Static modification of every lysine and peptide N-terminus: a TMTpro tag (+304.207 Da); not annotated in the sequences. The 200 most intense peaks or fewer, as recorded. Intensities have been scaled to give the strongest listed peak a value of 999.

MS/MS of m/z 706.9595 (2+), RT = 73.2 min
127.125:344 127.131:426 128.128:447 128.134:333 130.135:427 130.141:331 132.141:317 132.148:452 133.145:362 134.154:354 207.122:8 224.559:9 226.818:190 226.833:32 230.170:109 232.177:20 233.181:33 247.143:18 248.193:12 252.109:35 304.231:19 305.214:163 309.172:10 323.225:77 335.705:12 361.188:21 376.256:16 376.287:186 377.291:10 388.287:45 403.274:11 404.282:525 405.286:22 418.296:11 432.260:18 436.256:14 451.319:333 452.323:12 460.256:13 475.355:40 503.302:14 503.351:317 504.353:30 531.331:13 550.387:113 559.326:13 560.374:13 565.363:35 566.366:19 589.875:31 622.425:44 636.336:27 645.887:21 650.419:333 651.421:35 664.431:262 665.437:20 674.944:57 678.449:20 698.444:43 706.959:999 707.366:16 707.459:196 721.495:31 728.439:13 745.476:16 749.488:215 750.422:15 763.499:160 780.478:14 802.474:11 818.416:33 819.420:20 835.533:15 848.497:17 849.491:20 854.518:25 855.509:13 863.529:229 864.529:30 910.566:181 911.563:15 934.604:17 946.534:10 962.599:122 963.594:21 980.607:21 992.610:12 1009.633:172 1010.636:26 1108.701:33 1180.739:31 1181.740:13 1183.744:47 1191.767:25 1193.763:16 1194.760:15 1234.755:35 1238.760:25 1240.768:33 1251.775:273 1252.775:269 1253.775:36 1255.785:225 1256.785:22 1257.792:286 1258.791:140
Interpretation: VVFVNVK [0.99]
Elemental formula: C55[13C]14H115N11[15N]4O15
Calculated monoisotopic mass: 1411.9048 Da
Intensity explained: 76%
Bond coverage: 6 of 6
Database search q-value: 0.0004
From protein: Chalcone isomerase domain-containing protein (Bd1761, Q6MM80)
Residues: 82-88
Species: Bdellovibrio bacteriovorus
Precursor neutral mass: 1411.904 Da
Residues whose order the peaks leave open: none
Peak annotations: 127.125 (reporter), 127.131 (reporter), 128.128 (reporter), 128.134 (reporter), 130.135 (reporter), 130.141 (reporter), 132.141 (reporter), 132.148 (reporter), 133.145 (reporter), 134.154 (reporter), 247.143 (internal VF), 305.214 (tag ion), 361.188 (internal FVN), 376.287 (a1), 377.291 (a1 iso1), 404.282 (b1), 405.286 (b1 iso1), 451.319 (y1), 452.323 (y1 iso1), 460.256 (internal VFVN), 475.355 (a2), 503.351 (b2), 504.353 (b2 iso1), 550.387 (y2), 622.425 (a3), 650.419 (b3), 651.421 (b3 iso1), 664.431 (y3), 665.437 (y3 iso1), 698.444 (precursor-NH3++), 706.959 (precursor++), 707.459 (precursor++ iso1), 721.495 (a4), 749.488 (b4), 763.499 (y4), 835.533 (a5), 863.529 (b5), 864.529 (b5 iso1), 910.566 (y5), 911.563 (y5 iso1), 934.604 (a6), 962.599 (b6), 963.594 (b6 iso1), 992.610 (y6-NH3), 1009.633 (y6), 1010.636 (y6 iso1)

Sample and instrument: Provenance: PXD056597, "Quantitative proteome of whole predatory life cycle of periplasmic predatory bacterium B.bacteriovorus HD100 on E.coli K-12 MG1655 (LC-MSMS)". The sample originates from Bdellovibrio bacteriovorus HD100. Sample conditions: strain: HD100 and K-12 MG1655; material: cell pellet; genotype: wild type; medium: Ca/HEPES buffer. The protein sample was treated with trypsin for digestion. The instrument in this experiment was Orbitrap Fusion Lumos.